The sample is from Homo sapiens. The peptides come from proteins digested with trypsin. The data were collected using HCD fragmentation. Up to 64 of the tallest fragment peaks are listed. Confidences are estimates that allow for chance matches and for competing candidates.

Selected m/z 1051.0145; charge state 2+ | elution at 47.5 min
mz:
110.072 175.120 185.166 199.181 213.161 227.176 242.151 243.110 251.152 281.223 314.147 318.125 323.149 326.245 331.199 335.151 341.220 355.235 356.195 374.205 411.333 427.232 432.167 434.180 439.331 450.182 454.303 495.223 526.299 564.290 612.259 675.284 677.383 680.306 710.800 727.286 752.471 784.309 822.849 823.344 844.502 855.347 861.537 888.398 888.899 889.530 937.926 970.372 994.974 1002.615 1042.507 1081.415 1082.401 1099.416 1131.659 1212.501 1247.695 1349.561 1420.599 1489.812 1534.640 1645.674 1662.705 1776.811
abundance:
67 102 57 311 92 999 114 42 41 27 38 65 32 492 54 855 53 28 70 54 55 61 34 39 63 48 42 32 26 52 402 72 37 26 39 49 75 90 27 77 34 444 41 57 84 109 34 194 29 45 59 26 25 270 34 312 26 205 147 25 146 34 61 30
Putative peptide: ILVIQNAHLEDAGNYN[+0.9840]C[+57.0215]R (confidence 65%) or ILVIQNAHLEDAGN[+0.9840]YNC[+57.0215]R (confidence 35%)
The doubt is over which residue is modified.
Species: Homo sapiens | Measured neutral mass: 2100.014 Da
Assignments, taking the likeliest candidate: imm H (110.072) | y(1) (175.120) | int. LV-CO (185.166) | a(2) (199.181) | int. LV (213.161) | b(2) (227.176) | int. IQ (242.151) | int. QN (243.110) | int. HL (251.152) | int. QNA (314.147) | y(2)-NH3 (318.125) | int. NAH (323.149) | b(3) (326.245) | y(2) (335.151) | int. VIQ (341.220) | int. IQN (356.195) | a(4) (411.333) | int. IQNA (427.232) | y(3)-H2O (432.167) | b(4) (439.331) | y(3) (450.182) | int. LVIQ (454.303) | int. HLED (495.223) | y(11)++ (675.284) | y(12)++ (710.800) | y(5) (727.286) | b(7) (752.471) | y(6) (784.309) | y(14)-H2O++ (822.849) | y(14)-NH3++ (823.344) | y(7) (855.347) | a(8) (861.537) | y(15)++ (888.398) | y(15)++ 13C (888.899) | b(8) (889.530) | y(16)++ (937.926) | y(8) (970.372) | b(9) (1002.615) | p-NH3++ (1042.507) | y(9)-H2O (1081.415) | y(9) (1099.416) | b(10) (1131.659) | y(10) (1212.501) | y(11) (1349.561) | y(12) (1420.599) | y(13) (1534.640) | y(14)-NH3 (1645.674) | y(14) (1662.705)